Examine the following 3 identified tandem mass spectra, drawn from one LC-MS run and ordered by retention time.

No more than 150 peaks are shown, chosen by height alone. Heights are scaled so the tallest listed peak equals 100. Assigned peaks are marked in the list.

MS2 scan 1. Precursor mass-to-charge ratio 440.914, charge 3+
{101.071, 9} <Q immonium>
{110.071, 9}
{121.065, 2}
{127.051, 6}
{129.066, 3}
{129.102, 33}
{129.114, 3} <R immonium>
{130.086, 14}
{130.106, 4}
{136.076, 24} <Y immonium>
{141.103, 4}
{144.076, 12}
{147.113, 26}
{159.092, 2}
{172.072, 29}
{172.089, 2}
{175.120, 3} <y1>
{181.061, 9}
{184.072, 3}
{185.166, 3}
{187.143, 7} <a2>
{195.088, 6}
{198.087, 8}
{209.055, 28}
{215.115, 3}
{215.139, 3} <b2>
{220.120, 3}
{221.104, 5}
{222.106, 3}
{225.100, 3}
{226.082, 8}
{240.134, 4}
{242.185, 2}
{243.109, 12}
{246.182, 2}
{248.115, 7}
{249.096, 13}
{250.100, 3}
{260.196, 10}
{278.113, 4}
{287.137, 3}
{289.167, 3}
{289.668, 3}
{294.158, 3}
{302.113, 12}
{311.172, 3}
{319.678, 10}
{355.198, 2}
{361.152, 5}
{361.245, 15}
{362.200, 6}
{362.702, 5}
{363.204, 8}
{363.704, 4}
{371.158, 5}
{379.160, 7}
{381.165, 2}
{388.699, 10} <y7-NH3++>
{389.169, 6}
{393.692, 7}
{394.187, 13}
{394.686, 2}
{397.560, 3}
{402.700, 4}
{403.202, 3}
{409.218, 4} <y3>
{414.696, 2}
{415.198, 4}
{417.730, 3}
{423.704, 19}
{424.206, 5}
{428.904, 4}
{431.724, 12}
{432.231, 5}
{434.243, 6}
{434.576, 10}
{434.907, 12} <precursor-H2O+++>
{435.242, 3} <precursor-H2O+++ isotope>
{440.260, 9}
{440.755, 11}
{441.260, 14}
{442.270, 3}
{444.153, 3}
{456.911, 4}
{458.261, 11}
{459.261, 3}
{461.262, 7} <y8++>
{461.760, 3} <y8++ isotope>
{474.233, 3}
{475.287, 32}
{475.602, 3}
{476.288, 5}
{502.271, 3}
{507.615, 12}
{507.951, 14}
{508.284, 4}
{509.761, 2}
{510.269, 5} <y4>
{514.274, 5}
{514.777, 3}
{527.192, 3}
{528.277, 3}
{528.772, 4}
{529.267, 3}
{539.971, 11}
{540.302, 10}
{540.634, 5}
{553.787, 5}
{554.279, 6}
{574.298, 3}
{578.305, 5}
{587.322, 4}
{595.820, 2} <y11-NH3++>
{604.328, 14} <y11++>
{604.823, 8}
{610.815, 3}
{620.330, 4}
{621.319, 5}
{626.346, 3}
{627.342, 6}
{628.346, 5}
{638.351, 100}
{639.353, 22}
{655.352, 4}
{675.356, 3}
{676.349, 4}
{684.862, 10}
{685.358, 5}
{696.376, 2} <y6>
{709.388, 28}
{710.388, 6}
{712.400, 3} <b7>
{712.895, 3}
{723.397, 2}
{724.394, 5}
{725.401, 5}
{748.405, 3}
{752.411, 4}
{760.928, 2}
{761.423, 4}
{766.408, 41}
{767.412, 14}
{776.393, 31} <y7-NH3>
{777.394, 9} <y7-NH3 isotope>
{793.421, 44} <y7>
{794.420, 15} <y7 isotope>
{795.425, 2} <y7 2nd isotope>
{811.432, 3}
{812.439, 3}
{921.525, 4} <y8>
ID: ITGQKPSVTYAR - very strong, 99%
From protein: Large ribosomal subunit protein uL5 (rplE, B2UQM3)
Protein positions: 62-73
Residues whose order the peaks leave open: G3-Q4, Y10-A11
Likely co-fragmented peptide: NGAYNTLK (2+), giving 147.11 [y1], 172.07 [b2], 243.11 [b3], 260.20 [y2], 361.25 [y3], 475.29 [y4], 638.35 [y5], 709.39 [y6], 766.41 [y7]

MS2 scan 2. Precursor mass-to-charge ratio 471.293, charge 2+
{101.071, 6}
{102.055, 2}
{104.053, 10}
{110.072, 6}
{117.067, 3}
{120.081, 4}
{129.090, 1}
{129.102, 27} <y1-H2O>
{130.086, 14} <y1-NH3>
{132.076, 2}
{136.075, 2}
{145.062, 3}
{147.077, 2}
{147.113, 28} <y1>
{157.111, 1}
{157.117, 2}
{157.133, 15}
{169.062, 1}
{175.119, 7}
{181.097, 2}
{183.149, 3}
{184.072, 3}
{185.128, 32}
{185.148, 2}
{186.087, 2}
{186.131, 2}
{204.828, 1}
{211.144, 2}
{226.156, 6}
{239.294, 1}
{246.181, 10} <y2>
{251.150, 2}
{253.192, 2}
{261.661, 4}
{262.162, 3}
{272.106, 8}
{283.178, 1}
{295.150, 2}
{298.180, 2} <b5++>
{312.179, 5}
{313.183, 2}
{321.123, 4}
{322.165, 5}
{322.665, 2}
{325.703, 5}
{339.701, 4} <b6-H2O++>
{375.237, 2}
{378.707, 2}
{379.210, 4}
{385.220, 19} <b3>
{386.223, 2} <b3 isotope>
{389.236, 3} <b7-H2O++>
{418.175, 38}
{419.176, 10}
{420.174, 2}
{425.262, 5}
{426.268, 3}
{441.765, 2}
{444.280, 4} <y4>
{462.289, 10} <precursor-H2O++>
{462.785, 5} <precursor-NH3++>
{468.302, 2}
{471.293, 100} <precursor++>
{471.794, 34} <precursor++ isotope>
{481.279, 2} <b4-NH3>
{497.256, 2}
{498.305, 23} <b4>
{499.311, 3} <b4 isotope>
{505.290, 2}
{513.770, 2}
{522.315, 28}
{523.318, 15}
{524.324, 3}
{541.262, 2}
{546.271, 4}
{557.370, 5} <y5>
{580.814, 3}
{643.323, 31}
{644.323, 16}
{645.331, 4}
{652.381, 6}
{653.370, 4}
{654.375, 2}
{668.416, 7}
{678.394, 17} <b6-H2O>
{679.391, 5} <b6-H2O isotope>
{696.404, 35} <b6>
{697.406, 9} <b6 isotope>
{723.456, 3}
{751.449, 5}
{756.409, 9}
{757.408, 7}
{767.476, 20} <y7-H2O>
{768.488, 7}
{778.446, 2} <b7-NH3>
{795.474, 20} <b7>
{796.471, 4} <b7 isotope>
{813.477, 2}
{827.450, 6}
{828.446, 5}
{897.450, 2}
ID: RLDLPTVK - very strong, 98%
From protein: Transcriptional regulator MraZ (mraZ, B2UPK9)
Protein positions: 43-50
Residues whose order the peaks leave open: R1-D3

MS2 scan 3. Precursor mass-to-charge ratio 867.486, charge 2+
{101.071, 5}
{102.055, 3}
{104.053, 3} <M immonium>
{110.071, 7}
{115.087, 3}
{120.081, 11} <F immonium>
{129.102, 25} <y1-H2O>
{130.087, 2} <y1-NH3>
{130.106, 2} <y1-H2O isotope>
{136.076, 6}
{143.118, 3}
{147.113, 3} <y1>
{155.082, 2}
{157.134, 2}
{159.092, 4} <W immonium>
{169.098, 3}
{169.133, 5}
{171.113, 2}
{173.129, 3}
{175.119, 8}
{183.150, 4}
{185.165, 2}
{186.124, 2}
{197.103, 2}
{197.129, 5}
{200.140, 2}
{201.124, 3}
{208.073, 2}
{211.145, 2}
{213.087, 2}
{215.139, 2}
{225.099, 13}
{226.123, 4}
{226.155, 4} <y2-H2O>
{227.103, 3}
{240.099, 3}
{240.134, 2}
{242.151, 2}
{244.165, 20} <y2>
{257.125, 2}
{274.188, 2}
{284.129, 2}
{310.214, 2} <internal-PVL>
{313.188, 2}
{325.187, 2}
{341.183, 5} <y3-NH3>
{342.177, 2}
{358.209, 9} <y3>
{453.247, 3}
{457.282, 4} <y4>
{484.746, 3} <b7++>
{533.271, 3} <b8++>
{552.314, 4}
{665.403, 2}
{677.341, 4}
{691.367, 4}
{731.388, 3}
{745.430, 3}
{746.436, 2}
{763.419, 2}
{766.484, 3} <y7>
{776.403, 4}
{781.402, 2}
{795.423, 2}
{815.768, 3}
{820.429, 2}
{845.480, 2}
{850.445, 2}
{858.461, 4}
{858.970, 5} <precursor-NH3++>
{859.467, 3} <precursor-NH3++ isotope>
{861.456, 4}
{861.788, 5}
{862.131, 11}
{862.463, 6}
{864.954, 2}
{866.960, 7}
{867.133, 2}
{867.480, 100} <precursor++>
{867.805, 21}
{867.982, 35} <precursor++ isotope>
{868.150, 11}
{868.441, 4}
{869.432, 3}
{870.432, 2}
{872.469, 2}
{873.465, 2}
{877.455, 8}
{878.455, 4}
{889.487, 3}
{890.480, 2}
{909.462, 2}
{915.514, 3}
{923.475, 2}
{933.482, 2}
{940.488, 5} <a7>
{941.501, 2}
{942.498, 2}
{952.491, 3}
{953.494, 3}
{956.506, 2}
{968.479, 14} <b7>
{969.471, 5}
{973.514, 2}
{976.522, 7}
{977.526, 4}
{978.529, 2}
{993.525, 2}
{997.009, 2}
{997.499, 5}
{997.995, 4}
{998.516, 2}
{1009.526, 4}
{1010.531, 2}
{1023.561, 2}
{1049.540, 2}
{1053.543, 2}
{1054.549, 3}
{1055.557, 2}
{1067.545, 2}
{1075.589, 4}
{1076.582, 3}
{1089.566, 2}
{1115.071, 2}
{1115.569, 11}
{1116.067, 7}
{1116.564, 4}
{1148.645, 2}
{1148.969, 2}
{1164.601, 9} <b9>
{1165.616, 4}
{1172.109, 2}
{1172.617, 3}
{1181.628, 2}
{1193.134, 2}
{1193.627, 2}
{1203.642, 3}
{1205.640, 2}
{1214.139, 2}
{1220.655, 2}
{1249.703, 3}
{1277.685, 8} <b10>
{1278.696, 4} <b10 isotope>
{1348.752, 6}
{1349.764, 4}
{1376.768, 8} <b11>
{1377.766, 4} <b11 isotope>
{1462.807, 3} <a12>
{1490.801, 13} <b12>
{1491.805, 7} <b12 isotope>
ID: RWMFTFVPVLVNPK - very strong, 99%
From protein: beta-N-acetylhexosaminidase (Amuc_1815, B2UN22)
Protein positions: 696-709
Residues whose order the peaks leave open: R1-V7

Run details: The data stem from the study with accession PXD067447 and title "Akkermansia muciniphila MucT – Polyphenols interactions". The origin of the sample is Akkermansia muciniphila ATCC BAA-835. Sample details: strain: MucT (ATCC BAA-835); material: cells; medium: basal medium; treatment: vehicle control; time: 12 h. enzyme=trypsin. Recorded with HCD fragmentation (instrument: Orbitrap Exploris 480).